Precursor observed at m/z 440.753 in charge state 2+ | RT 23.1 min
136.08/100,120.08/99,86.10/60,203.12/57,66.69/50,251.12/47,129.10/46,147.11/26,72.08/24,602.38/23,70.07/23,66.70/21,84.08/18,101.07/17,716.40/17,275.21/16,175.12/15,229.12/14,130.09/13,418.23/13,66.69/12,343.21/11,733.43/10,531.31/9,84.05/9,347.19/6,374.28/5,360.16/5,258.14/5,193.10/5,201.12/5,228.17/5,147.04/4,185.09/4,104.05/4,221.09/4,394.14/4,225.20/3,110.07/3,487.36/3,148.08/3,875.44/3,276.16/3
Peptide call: FMDLVKK
Certainty: secure, 99%
Modifications: none
Monoisotopic mass: 879.4888 Da
Share of listed intensity explained: 54%
Cleavages seen: 6 of 6
Residues the ladder does not order: none
Marked peaks: 120.08 -> immonium F; 86.10 -> immonium L/I; 251.12 -> a2; 129.10 -> y1-H2O; 147.11 -> y1; 72.08 -> immonium V; 602.38 -> y5; 84.08 -> immonium K-NH3; 716.40 -> y6-NH3; 275.21 -> y2; 229.12 -> internal-DL; 130.09 -> y1-NH3; 733.43 -> y6; 374.28 -> y3; 360.16 -> internal-MDL; 201.12 -> internal-DL-CO; 228.17 -> internal-VK; 104.05 -> immonium M; 394.14 -> b3; 487.36 -> y4

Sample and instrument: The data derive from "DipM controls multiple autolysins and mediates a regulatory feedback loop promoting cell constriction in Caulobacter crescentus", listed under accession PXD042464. Derived from Caulobacter vibrioides. The sample: strain: NA1000 derivative; material: cells; extract: anti-FLAG co-immunoprecipitation after formaldehyde crosslinking. Protease for the digest: trypsin. The fragmentation method was HCD, and the measurements were made on Q Exactive Plus.